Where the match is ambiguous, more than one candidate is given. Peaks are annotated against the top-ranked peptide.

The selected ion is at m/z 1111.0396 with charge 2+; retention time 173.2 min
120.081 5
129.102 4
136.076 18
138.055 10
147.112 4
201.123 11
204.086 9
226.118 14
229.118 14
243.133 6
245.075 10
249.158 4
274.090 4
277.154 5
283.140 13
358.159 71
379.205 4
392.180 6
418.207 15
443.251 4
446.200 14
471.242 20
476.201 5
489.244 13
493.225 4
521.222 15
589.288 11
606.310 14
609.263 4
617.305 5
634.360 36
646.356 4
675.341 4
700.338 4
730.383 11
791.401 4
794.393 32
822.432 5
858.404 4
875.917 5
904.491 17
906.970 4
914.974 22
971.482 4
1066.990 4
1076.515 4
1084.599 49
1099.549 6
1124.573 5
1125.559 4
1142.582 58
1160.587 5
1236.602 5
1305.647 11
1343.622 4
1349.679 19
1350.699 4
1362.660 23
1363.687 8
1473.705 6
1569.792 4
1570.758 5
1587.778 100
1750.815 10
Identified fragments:
y_4	489.244
y_5	617.305
y_6	730.383
y_10	1142.582
y_11	1305.647
y_12	1362.660
y_14	1587.778
y_14++	794.393
y_15	1750.815
y_15++	875.917
b_2	229.118
b_3	358.159
b_4	471.242
y_10-H2O	1124.573
y_10-NH3	1125.559
y_14-NH3	1570.758
b_13-H2O	1473.705
a_2	201.123
a_4	443.251
int PQ	226.118
int EL	243.133
int DE	245.075
int LY-CO	249.158
int LY	277.154
int PQG	283.140
int IQH	379.205
int YPQG	446.200
int DELY	521.222
immonium Y	136.076
Sequences that fit:
- LDELYPQGYPESVIQHLGY (very strong, 99%)
PTMs: none
Elemental formula: C103H149N23O32
Precursor error: -4.2 ppm
Intensity explained: 62%
Bond coverage: 10 of 18
From protein: Mesothelin (MSLN, Q13421)
Species: Homo sapiens

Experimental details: Species: Homo sapiens. The method of fragmentation was HCD.